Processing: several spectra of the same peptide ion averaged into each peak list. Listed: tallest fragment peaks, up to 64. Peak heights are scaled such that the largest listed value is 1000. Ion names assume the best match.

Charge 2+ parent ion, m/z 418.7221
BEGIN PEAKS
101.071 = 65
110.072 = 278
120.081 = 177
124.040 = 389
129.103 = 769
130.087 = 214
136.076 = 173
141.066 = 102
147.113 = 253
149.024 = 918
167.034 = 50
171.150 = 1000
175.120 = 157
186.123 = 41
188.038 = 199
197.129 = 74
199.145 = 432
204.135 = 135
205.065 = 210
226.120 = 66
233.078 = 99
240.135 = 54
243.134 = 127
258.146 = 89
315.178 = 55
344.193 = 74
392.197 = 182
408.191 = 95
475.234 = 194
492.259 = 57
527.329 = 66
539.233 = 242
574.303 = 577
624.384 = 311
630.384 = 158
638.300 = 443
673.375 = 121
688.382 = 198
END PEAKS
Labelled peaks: y1 147.113; y2 204.135; y4 392.197; y5 539.233; y6 638.300; b2 199.145; y1-H2O 129.103; y1-NH3 130.087; y2-H2O 186.123; y5-CH4SO 475.234; y6-CH4SO 574.303; y7-CH4SO 673.375; a2 171.150
Possible sequences:
1) VVVM[Oxidation]GMGK (prob. 0.75)
2) VVVMGM[Oxidation]GK (prob. 0.20)
Protein: Arabinose 5-phosphate isomerase KdsD (kdsD, P45395)
Species: Escherichia coli

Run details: The origin of the sample is Escherichia coli. Dissociation method: HCD.